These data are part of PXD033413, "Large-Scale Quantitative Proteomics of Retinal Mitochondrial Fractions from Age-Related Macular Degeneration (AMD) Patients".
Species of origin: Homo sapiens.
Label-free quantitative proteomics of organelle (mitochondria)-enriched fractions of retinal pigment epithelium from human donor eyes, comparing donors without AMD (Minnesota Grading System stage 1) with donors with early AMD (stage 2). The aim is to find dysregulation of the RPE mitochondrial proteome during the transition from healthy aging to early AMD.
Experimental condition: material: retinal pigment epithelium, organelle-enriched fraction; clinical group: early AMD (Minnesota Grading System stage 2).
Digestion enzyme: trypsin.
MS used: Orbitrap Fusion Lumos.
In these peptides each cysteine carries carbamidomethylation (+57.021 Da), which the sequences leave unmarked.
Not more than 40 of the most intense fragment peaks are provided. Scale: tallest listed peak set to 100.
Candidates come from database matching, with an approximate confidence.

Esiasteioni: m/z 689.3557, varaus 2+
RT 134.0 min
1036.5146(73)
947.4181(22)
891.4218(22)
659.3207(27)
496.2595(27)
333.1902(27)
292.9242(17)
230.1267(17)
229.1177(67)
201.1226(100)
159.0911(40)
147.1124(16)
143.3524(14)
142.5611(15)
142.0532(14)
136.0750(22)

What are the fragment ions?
{"201.1226": "a2", "1036.5146": "y7", "229.1177": "b2", "159.0911": "imm(W)", "496.2595": "y3", "333.1902": "y2", "659.3207": "y4", "136.0750": "imm(Y)", "147.1124": "y1"}

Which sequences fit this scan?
{"DLIYTLYYWK": "99%"}